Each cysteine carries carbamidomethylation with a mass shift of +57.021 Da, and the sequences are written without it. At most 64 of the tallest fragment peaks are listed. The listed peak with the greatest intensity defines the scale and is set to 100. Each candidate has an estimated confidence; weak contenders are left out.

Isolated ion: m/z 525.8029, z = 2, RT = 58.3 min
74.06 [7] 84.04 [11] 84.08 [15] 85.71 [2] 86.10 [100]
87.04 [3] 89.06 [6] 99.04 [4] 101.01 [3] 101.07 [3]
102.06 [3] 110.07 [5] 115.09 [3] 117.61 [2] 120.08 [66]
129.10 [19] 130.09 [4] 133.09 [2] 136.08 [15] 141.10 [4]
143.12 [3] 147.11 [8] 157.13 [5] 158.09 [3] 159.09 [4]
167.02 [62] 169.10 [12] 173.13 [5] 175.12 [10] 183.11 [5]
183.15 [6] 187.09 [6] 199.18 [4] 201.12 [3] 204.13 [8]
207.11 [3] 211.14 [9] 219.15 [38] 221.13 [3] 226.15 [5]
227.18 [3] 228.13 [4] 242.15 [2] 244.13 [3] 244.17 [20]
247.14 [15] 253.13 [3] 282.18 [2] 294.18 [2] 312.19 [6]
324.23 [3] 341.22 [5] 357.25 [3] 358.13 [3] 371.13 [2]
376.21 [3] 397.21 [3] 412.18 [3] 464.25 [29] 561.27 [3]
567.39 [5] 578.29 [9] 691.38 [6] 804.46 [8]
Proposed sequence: FVIINPYGK (confidence 0.50); or FVILNPYGK (confidence 0.50)
Leucine and isoleucine cannot be told apart here.
Precursor neutral mass: 1049.591 Da
Marked peaks, assuming the first: 84.08 = imm(K-NH3) | 86.10 = imm(L/I) | 120.08 = imm(F) | 129.10 = y1-H2O | 130.09 = y1-NH3 | 136.08 = imm(Y) | 147.11 = y1 | 199.18 = int. II-CO | 204.13 = y2 | 219.15 = a2 | 227.18 = int. II | 228.13 = int. IN | 247.14 = b2 | 341.22 = int. IIN | 464.25 = y4 | 561.27 = y5-NH3 | 578.29 = y5 | 691.38 = y6 | 804.46 = y7

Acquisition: The digestion used trypsin. Tandem mass spectra were obtained on Q Exactive by means of HCD fragmentation.